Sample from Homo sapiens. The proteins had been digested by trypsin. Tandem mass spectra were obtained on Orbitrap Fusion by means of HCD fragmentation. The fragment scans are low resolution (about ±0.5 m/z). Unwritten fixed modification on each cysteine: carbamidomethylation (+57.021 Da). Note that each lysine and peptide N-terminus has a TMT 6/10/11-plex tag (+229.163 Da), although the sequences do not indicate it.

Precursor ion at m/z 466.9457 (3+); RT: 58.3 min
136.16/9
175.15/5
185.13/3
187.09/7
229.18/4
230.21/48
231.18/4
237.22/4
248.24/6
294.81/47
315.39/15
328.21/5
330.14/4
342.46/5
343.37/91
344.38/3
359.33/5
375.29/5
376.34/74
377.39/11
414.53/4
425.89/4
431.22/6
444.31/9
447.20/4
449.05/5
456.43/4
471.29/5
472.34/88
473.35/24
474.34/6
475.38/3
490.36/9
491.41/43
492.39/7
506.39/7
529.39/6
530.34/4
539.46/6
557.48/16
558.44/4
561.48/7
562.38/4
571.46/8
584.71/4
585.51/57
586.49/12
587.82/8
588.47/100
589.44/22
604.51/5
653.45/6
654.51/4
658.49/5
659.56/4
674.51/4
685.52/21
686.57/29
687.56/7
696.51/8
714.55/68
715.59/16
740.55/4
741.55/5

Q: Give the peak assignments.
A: 376.34 = y1, 491.41 = y2, 588.47 = y3, 294.81 = y3^2+, 685.52 = y4, 472.34 = b2, 585.51 = b3, 714.55 = b4, 359.33 = y1-17, 571.46 = y3-17, 696.51 = b4-18, 315.39 = a1, 444.31 = a2, 557.48 = a3, 343.37 = b1 or y4^2+, 377.39 = y1 13C, 492.39 = y2 13C, 586.49 = b3 13C, 589.44 = y3 13C, 715.59 = b4 13C

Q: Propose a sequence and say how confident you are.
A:
#1 IELEPPDK, firm

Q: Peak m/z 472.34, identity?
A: m/z 472.34: b2, the first 2 residues (IE), charge 1+.

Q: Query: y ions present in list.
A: y1, y2, y3 and y4.

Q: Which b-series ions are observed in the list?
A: b2, b3 and b4.

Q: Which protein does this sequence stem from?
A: HEAT repeat-containing protein 1 (HEATR1, Q9H583), residues 1163 to 1170.